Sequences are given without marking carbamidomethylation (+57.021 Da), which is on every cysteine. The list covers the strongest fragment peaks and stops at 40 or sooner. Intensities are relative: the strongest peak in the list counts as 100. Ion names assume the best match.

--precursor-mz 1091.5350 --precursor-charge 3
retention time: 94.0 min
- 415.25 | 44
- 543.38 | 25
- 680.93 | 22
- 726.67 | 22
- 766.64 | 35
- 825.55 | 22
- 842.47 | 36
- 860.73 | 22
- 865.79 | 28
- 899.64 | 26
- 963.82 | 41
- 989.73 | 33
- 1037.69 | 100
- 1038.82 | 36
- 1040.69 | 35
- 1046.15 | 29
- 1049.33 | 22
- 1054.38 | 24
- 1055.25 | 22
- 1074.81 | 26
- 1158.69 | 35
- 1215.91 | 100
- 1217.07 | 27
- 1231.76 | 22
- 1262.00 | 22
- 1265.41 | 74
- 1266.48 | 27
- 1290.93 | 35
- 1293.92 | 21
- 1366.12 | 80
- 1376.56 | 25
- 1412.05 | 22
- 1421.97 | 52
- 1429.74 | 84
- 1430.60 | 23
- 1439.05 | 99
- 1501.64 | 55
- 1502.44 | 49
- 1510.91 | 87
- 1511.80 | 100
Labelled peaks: {"963.82": "y8", "1290.93": "y11", "1366.12": "y24(2+)", "1429.74": "y25(2+)", "415.25": "b3", "543.38": "b4", "842.47": "b7", "989.73": "b8", "1262.00": "b22(2+)", "1376.56": "b24(2+)", "1074.81": "y9-17", "825.55": "b7-17", "1158.69": "b10-17"}
Putative peptide: NHYQAEVFSVN[Deamidated]FAESEEAKKVINDFVEK [40%]; or NHYQAEVFSVNFAESEEAKKVIN[Deamidated]DFVEK [25%]; or NHYQAEVFSVNFAESEEAKKVINDFVEK as its M+1 isotope [5%]
Neutral mass: 3271.583 Da

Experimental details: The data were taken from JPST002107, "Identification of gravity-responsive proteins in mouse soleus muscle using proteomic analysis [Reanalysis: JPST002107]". Species: Mus musculus. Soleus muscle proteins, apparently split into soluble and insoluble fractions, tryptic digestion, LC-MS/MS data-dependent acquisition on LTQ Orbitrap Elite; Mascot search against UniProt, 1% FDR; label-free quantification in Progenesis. The proteins underwent trypsin digestion. The mass spectrometer used was LTQ Orbitrap Elite, with CID as the fragmentation method. MS2 resolution: low (0.5 m/z tolerance).